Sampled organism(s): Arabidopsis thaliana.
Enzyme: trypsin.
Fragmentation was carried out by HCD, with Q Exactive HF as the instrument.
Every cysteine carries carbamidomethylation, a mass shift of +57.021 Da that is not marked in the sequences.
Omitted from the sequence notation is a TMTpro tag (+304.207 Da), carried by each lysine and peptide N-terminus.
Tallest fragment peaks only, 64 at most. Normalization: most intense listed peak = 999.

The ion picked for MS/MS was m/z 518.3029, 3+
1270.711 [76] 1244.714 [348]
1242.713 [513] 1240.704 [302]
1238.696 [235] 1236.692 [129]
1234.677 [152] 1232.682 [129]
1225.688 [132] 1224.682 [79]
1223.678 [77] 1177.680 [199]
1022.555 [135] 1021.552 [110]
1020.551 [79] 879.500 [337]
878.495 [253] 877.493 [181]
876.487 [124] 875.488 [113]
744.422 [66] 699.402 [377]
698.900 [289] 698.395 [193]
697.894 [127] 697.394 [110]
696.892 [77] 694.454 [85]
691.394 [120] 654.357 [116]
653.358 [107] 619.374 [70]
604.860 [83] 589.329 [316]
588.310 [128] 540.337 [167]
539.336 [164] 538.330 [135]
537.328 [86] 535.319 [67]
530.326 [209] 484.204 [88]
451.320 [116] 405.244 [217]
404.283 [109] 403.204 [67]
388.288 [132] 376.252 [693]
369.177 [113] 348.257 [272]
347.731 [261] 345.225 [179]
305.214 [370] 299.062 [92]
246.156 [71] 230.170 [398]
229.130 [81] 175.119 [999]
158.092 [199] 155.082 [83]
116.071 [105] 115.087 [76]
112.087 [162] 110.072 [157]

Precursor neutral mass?
Result 1551.887 Da; calc: (m/z − 1.00728) × 3.

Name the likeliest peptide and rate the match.
  APGVDDSKR (99%)

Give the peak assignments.
175.12 y1, 376.25 b1, 305.21 tag ion, 589.33 y8++, 348.26 a1, 347.73 y3++, 405.24 y4++, 530.33 b3, 158.09 y1-NH3, 112.09 immonium R-NH3, 369.18 internal-PGVD, 484.20 internal-PGVDD, 694.45 y3, 744.42 b5

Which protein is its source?
Beta-adaptin-like protein A (BETAA-AD, Q9LDK9), residues 37 to 45; number of other genes with the same peptide: 2.